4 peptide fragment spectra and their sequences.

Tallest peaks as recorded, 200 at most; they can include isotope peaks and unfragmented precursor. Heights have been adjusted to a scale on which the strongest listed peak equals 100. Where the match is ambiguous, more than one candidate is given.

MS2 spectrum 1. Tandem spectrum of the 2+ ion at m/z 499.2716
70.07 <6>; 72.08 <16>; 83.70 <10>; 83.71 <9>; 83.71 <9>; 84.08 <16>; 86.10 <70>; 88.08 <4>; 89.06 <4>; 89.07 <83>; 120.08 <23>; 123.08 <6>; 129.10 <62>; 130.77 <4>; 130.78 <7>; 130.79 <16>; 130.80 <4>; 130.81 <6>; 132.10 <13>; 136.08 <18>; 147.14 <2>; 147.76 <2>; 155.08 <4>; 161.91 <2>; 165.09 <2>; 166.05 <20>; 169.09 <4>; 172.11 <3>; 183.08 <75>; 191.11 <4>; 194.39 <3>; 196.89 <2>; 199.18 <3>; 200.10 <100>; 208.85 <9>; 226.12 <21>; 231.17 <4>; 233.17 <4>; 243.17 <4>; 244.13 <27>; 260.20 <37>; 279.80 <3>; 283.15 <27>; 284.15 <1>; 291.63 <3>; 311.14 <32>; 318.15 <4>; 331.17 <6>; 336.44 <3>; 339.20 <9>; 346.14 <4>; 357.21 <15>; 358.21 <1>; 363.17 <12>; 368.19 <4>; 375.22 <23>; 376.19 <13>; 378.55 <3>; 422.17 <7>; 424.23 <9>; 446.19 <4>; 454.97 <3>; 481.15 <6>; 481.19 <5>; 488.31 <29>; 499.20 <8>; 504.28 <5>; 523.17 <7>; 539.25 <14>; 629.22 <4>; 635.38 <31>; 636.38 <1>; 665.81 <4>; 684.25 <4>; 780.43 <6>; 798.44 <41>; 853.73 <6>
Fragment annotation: y1 +I (132.10) | y2 +K (260.20) | y3 +D (375.22) | y4 +L (488.31) | y5 +F (635.38) | y6 +Y (798.44) | b2 +AQ (200.10) | b3 +Y (363.17) | y2-NH3 (243.17) | y3-H2O (357.21) | y6-H2O (780.43) | b2-NH3 (183.08) | b3-NH3 (346.14) | a2 (172.11) | int. DK (244.13) | int. YF-CO (283.15) | int. YF (311.14) | int. FLD (376.19) | int. YFL (424.23) | int. FLDK (504.28) | int. YFLD (539.25) | imm(K-NH3) (84.08) | imm(L/I) (86.10) | imm(F) (120.08) | imm(Y) (136.08) | int. YF-CO 13C (284.15) | y5 13C (636.38)
Proposed peptides:
- AQYFLDKI, 0.99
Mass error: +0.6 ppm
Taxon: Homo sapiens
Order not shown by the fragments: A1-Q2

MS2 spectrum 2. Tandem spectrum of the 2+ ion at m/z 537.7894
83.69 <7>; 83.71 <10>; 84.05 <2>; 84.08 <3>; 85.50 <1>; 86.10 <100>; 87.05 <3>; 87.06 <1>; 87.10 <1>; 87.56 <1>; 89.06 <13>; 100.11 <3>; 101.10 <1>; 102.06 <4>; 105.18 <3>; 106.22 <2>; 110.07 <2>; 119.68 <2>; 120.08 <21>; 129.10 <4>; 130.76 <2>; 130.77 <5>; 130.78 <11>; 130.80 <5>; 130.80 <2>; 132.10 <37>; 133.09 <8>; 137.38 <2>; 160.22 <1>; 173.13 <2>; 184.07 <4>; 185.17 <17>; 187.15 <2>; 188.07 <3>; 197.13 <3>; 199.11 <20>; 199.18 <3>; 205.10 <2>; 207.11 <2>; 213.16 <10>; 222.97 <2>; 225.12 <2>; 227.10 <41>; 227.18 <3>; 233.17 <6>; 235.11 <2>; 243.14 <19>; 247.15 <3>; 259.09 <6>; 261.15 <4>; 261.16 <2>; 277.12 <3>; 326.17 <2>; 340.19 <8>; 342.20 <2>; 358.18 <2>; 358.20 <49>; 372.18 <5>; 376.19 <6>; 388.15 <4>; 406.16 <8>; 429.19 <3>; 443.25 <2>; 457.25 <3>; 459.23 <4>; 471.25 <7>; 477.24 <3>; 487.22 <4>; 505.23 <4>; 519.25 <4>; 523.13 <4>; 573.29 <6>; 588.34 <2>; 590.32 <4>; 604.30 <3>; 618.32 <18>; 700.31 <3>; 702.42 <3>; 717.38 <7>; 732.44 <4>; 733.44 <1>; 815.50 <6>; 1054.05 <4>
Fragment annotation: y1 +I (132.10) | y2 +E (261.15) | y3 +P (358.20) | b2 +VL (213.16) | b3 +E (342.20) | b4 +E (471.25) | b5 +F (618.32) | b6 +V (717.38) | y2-H2O (243.14) | y3-H2O (340.19) | a2 (185.17) | a4 (443.25) | a5 (590.32) | int. VP (197.13) | int. PE-CO (199.11) | int. PE (227.10) | int. FV (247.15) | int. EE (259.09) | int. EF (277.12) | int. VPE (326.17) | int. EFV-H2O (358.18) | int. LEE (372.18) | int. EFV (376.19) | int. EEF-H2O (388.15) | int. EEF (406.16) | int. EEFV (505.23) | int. LEEF (519.25) | imm(E-H2O) (84.05) | imm(L/I) (86.10) | imm(E) (102.06) | imm(F) (120.08) | imm(L/I) 13C (87.10)
Proposed peptides:
- VLEEFVPEI, 0.99
Mass error: -0.2 ppm
Taxon: Homo sapiens
Order not shown by the fragments: V1-L2

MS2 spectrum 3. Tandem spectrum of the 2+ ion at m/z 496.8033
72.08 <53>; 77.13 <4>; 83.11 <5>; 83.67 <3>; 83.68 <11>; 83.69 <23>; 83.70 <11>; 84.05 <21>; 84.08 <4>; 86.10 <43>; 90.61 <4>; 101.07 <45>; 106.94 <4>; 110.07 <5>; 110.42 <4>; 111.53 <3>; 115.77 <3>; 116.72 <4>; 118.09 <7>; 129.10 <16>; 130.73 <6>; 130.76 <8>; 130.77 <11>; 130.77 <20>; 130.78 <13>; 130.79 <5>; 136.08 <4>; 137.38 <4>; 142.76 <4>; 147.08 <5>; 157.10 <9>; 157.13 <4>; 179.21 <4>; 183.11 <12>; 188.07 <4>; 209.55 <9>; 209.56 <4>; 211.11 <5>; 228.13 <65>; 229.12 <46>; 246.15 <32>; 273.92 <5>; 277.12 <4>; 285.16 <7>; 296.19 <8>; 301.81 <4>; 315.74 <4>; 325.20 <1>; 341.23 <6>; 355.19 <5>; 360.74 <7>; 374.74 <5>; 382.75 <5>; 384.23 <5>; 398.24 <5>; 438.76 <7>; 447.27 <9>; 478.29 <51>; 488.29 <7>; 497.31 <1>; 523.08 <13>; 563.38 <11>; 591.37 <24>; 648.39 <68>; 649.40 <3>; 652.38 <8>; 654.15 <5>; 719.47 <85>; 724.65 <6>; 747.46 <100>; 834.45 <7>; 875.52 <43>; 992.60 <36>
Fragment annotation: y1 +V (118.09) | y2 +Q (246.15) | y6 (652.38) | b3 +RLA (341.23) | b4 +H (478.29) | b5 +L (591.37) | b5^2 (296.19) | b6 +G (648.39) | b7 +V (747.46) | b8 +Q (875.52) | y2-H2O (228.13) | y2-NH3 (229.12) | y4-H2O (384.23) | a5 (563.38) | a7 (719.47) | prec-NH3^2 (488.29) | prec (992.60) | int. GV-CO (129.10) | int. GV (157.10) | int. GVQ (285.16) | int. LGVQ (398.24) | imm(V) (72.08) | imm(Q-NH3) (84.05) | imm(L/I) (86.10) | imm(Q) (101.07) | imm(H) (110.07) | b6 13C (649.40)
Proposed peptides:
- RLAHLGVQV, 0.99
Mass error: -0.7 ppm
Taxon: Homo sapiens
Order not shown by the fragments: R1-A3

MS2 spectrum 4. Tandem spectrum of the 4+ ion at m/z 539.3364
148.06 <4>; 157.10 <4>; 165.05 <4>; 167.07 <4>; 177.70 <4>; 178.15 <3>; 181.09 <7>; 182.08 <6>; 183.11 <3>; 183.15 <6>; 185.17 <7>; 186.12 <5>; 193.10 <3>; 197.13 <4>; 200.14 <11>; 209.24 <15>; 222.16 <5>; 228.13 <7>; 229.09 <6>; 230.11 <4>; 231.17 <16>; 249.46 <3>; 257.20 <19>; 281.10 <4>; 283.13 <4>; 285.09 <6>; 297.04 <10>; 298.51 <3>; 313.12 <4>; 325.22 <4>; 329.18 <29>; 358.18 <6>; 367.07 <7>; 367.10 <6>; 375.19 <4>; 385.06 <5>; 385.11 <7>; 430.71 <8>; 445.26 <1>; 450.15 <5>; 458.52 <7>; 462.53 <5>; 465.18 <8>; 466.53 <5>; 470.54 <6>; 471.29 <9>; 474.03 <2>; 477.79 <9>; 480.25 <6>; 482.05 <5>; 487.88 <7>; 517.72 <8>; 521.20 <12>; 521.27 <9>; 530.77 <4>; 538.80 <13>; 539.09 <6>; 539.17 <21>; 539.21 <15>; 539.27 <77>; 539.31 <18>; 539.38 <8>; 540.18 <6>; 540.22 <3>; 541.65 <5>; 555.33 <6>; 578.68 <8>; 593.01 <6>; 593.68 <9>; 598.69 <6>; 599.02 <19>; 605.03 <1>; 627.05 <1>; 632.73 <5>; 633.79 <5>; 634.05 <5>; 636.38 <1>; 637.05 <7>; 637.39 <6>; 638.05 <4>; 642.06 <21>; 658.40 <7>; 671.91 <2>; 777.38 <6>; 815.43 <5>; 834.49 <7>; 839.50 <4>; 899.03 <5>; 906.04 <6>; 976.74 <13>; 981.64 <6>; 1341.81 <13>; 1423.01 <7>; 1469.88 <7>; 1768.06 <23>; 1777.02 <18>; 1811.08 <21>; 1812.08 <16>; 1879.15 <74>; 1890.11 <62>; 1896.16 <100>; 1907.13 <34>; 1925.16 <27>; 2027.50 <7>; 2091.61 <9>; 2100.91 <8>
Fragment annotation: y2 +VL (231.17) | b2 +KK (257.20) | b5 +KWS (658.40) | b11 (1341.81) | b15 (1811.08) | b15^2 (906.04) | b16^3 +L (642.06) | b8-NH3^2 (477.79) | b16-NH3 (1907.13) | b15 13C (1812.08)
Proposed peptides:
- KKKWSKGKVRDKLNNLVL, 0.90
Mass error: +0.2 ppm
Taxon: Homo sapiens
Order not shown by the fragments: K3-S5, K6-D11, K12-N15, V17-L18

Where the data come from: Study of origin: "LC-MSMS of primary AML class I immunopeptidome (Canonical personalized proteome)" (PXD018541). Sample origin: Homo sapiens. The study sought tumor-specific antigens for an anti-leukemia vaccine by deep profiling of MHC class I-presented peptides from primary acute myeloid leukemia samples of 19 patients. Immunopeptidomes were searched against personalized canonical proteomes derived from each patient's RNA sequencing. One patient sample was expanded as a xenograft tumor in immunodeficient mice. The peptides were measured without protease digestion. Analysis was carried out on Q Exactive HF.